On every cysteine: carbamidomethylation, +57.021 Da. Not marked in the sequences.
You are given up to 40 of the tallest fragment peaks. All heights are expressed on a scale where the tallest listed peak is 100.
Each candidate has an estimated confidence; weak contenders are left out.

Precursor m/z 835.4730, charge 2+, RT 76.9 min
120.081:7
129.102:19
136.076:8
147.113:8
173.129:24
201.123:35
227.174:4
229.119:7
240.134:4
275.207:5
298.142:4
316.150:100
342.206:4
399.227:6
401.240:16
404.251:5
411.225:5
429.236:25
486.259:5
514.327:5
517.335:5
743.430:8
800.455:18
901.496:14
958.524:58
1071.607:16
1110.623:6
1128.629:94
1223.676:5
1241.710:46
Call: SLDILGLGTGPEIEKK [0.99]
Formula: C74H128N18O25; Share of listed intensity explained: 94%; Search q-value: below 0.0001; Protein: Neutral leucine aminopeptidase, chloroplastic (LapN, Q42876); Species: Solanum lycopersicum; Observed mass: 1668.931 Da
Matched peaks: 129.102 y1-H2O, 147.113 y1, 173.129 a2, 201.123 b2, 227.174 internal IL, 229.119 internal LD, 275.207 y2, 298.142 b3-H2O, 316.150 b3, 342.206 internal LDI, 399.227 internal DILG, 401.240 a4, 404.251 y3, 411.225 b4-H2O, 429.236 b4, 517.335 y4, 743.430 y6, 800.455 y7, 901.496 y8, 958.524 y9, 1071.607 y10, 1110.623 y11-H2O, 1128.629 y11, 1241.710 y12

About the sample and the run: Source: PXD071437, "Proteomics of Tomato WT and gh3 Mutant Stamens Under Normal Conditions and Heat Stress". Source organism: Solanum lycopersicum. Conditions of this sample: strain: Micro-Tom; material: stamens from 10 mm floral buds. Protease for the digest: trypsin. Tandem mass spectra were obtained on Q Exactive.